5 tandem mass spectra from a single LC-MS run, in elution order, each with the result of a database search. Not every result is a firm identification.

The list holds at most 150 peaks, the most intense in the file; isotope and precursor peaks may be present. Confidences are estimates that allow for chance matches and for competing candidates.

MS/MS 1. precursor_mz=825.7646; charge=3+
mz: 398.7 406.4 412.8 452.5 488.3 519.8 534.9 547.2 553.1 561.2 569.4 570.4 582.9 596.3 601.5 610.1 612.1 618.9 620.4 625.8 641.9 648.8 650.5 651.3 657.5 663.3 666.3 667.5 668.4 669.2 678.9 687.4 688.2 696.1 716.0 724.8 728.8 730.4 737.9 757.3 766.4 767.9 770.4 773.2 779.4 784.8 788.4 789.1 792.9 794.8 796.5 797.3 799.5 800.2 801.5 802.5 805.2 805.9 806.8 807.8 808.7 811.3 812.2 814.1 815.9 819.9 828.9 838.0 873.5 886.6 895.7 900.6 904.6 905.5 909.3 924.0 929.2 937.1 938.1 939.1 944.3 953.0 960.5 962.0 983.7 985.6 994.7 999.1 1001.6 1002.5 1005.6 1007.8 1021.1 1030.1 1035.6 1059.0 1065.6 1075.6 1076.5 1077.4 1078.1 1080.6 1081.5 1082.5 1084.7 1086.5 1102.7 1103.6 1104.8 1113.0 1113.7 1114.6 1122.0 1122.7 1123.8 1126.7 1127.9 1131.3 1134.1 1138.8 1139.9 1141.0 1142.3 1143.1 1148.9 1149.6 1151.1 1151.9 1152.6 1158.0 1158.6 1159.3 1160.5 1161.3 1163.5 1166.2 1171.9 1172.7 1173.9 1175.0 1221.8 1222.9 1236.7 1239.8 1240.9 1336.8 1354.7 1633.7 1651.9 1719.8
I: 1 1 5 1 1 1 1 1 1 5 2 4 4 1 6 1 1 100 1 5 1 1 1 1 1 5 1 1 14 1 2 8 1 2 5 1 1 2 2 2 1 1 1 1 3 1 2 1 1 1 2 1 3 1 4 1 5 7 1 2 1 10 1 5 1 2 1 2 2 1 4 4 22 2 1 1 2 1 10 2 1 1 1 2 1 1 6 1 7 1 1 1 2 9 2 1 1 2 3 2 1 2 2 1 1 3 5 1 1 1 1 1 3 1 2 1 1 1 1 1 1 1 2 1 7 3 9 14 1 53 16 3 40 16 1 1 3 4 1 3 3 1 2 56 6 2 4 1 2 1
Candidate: (tmtpro)-TFDRPAEDHTTVAELAIER
Probability correct: 99%
Neutral mass: 2474.272 Da
What each peak is:
412.8	b4^2
601.5	y5
618.9	b8^2
668.4	b3
669.2	b3 M+1
687.4	b9^2 or b16^3
779.4	b11-H2O^2
788.4	b11^2
801.5	y7
802.5	y7 M+1
838.0	b12^2
873.5	b13^2
900.6	y8
904.6	y16^2 or b5-NH3
938.1	b14^2
994.7	b15^2
1001.6	y9
1002.5	y9 M+1
1021.1	b16-H2O^2
1030.1	b16^2
1035.6	y18^2
1102.7	y10
1103.6	y10 M+1
1151.1	b18^2
1239.8	y11
1240.9	y11 M+1
1354.7	y12

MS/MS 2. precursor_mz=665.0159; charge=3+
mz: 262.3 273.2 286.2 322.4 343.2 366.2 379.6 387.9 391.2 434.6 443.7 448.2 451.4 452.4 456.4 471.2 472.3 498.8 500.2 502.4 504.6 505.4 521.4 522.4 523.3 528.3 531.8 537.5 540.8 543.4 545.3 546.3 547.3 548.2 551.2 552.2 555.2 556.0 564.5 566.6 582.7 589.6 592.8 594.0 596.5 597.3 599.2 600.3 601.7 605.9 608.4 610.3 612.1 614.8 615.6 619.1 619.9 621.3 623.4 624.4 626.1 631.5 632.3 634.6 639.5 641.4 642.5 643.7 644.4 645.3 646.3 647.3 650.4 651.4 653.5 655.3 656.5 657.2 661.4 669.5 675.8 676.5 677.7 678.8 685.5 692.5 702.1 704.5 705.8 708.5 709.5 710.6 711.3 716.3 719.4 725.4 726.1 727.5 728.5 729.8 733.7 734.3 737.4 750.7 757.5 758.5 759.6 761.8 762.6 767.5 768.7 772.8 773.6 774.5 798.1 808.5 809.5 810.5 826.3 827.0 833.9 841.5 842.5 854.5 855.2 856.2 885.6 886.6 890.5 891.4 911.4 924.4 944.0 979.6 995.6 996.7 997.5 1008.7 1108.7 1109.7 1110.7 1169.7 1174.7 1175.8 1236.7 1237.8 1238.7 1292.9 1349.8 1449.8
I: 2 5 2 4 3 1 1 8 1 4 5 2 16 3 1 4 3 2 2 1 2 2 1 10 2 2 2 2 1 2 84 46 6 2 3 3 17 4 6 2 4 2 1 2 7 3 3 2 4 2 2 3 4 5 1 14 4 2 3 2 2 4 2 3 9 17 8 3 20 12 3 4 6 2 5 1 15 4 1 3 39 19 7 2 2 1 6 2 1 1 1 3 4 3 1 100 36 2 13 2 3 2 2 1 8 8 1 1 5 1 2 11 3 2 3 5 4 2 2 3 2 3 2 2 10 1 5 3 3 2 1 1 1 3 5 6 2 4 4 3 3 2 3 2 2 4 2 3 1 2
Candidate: DAVGGAGLPADAIQLVPGESR
Probability correct: 99%
Neutral mass: 1992.026 Da
What each peak is:
286.2	b3
343.2	b4
471.2	b6
545.3	y5
555.2	b13^2
619.1	b14^2
623.4	b8-H2O
641.4	b8
642.5	b8 M+1
644.4	y6
675.8	b15^2
725.4	b16^2
757.5	y7
854.5	y18^2
885.6	y8
886.6	y8 M+1
995.6	b12
1108.7	b13
1109.7	b13 M+1

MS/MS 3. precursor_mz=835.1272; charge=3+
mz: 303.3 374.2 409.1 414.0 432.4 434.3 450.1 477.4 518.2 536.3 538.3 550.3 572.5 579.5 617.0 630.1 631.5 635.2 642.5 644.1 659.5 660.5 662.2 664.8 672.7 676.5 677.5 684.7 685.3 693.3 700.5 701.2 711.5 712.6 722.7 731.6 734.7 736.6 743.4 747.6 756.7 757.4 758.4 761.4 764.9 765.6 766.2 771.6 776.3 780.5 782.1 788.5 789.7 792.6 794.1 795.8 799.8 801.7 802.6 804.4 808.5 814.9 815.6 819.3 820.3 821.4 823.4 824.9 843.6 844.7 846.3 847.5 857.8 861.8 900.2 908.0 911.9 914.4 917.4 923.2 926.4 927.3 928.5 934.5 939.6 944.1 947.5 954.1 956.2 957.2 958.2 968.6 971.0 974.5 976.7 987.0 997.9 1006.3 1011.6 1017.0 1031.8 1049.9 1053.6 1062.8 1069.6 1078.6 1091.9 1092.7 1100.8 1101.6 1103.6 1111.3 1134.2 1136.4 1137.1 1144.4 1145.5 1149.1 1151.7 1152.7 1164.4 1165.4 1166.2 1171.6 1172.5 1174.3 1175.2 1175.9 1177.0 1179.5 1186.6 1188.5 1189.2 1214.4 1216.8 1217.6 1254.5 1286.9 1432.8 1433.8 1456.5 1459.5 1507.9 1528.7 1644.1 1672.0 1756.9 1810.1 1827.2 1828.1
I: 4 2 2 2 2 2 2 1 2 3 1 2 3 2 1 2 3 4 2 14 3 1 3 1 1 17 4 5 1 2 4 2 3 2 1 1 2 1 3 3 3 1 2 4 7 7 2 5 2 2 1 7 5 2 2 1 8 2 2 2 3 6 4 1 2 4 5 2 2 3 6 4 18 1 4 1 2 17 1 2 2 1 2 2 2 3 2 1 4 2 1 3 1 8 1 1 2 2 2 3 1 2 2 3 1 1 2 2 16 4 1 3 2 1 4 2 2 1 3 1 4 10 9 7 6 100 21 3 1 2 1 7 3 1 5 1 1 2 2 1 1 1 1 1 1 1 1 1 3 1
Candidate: (tmtpro)-TANRIPLSELEQGIPFEQR via the M+1 peak
Probability correct: 99%
Neutral mass: 2502.360 Da (M+1 peak)
What each peak is:
303.3	y2
644.1	b9^2
659.5	y5-NH3
660.5	y5-NH3 M+1
676.5	y5
677.5	y5 M+1
700.5	b10^2
747.6	b4
771.6	y6-H2O
843.6	b5-NH3
857.8	b13^2
914.4	b14^2
974.5	y8
1100.8	b17^2
1216.8	y10
1217.6	y10 M+1
1827.2	b14
1828.1	b14 M+1

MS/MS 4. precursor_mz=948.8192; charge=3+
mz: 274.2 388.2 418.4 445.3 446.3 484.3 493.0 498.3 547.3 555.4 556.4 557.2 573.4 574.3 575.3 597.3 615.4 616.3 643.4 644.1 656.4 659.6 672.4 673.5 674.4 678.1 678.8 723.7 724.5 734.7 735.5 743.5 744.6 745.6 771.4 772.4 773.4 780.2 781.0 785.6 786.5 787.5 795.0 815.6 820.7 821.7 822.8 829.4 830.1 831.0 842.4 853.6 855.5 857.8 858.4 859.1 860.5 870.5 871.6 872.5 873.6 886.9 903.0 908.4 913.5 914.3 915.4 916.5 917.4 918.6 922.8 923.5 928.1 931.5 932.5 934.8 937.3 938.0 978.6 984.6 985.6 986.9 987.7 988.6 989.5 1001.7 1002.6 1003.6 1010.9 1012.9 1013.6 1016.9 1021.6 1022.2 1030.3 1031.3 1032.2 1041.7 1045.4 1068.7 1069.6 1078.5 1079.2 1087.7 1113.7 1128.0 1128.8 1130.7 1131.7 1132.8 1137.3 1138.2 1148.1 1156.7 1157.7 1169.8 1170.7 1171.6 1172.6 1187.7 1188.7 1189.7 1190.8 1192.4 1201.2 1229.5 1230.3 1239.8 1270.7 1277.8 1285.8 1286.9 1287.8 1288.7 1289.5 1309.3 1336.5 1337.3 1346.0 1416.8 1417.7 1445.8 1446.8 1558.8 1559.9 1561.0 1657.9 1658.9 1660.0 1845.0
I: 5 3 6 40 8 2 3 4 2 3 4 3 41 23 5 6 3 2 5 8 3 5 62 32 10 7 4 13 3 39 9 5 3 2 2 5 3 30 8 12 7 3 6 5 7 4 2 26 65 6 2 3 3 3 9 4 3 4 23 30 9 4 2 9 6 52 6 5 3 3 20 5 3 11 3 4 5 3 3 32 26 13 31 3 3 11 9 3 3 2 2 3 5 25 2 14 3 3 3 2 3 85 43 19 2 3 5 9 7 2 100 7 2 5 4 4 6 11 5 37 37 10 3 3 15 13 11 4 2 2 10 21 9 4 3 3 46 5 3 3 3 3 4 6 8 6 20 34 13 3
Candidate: (tmtpro)-IED(-h2o)GAVIGDEC(cam)LVGEESIVQGNVR
Probability correct: 50%
Other contenders: (tmtpro)-IE(-h2o)DGAVIGDEC(cam)LVGEESIVQGNVR (prob. 35%)
Neutral mass: 2843.436 Da
What each peak is for the leading candidate:
274.2	y2
388.2	y3
418.4	b1
445.3	y4
446.3	y4 M+1
547.3	b2
555.4	y5-H2O
556.4	y5-NH3
573.4	y5
672.4	y6
673.5	y6 M+1
723.7	b11^2
772.4	b5
773.4	b5 M+1
780.2	b12^2 or y14^2
785.6	y7
786.5	y7 M+1
829.4	b13^2
858.4	b14^2
871.6	b6
872.5	y8
873.6	y8 M+1
922.8	b15^2
984.6	b7
987.7	y18^2
1001.7	y9
1002.6	y9 M+1
1041.7	b8
1130.7	y10
1131.7	y10 M+1
1156.7	b9
1157.7	b9 M+1
1187.7	y11
1229.5	b21^2
1285.8	b10
1445.8	b11
1558.8	b12
1559.9	y14
1561.0	y14 M+1
1657.9	b13

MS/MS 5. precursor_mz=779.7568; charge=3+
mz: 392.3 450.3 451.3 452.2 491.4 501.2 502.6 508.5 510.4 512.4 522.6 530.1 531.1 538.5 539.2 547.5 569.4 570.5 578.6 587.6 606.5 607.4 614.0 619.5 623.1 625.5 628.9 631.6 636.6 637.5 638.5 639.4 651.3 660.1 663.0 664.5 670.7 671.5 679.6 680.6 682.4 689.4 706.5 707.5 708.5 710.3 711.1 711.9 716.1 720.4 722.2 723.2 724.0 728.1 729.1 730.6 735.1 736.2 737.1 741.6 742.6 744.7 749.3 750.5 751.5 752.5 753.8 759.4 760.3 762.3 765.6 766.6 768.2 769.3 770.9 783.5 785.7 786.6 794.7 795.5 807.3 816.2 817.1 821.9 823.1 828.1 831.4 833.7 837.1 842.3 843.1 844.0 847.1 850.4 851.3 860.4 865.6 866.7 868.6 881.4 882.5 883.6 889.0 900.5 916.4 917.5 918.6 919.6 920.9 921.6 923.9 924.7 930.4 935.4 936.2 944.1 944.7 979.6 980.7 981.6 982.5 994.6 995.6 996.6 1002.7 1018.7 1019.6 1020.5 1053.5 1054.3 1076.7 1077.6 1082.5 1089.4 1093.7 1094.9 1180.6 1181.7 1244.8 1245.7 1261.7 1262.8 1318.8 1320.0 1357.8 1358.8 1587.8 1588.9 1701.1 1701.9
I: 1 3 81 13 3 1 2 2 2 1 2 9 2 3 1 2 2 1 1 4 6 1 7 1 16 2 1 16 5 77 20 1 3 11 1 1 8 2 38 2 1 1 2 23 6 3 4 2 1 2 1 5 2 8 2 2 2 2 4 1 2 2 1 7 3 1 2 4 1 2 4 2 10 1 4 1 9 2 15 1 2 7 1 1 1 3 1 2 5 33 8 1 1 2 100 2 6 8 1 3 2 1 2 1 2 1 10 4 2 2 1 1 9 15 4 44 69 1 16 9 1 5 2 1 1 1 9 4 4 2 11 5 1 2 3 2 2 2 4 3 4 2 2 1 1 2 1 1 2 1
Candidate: (tmtpro)-SVDTPNTGPALDDLWK(tmtpro)
Probability correct: 99%
Neutral mass: 2336.249 Da
What each peak is:
451.3	y1
452.2	y1 M+1
491.4	b2
530.1	b8-H2O^2
547.5	y6^2
587.6	b9^2
606.5	b3
607.4	b3 M+1
614.0	b10-H2O^2
623.1	b10^2
631.6	y8^2
637.5	y2
638.5	y2 M+1
660.1	y9^2
670.7	b11-H2O^2
679.6	b11^2
707.5	b4
708.5	b4 M+1
728.1	b12-H2O^2
737.1	b12^2
750.5	y3
751.5	y3 M+1
785.7	b13-H2O^2
794.7	b13^2
816.2	y12^2
842.3	b14-H2O^2
851.3	b14^2
865.6	y4
866.7	y13^2
918.6	b6
919.6	b6 M+1
944.1	b15^2
980.7	y5
981.6	y5 M+1
1019.6	b7
1020.5	b7 M+1
1076.7	b8
1077.6	b8 M+1
1093.7	y6
1094.9	y6 M+1
1261.7	y8
1262.8	y8 M+1
1701.1	b14
1701.9	b14 M+1

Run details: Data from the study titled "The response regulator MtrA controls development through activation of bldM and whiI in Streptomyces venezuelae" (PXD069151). The specimen is from Streptomyces venezuelae. Sample conditions: strain: NRRL B-65442; material: mycelium from agar colonies; time: 5 days; mixed channels: wild type and mtrA deletion, each on MYM agar and R2YE agar; genome: NZ_CP018074.1. Digestion enzyme: trypsin. MS instrument: Orbitrap Eclipse | fragmentation: CID. Fragments were measured at unit resolution, so match them within 0.5 m/z.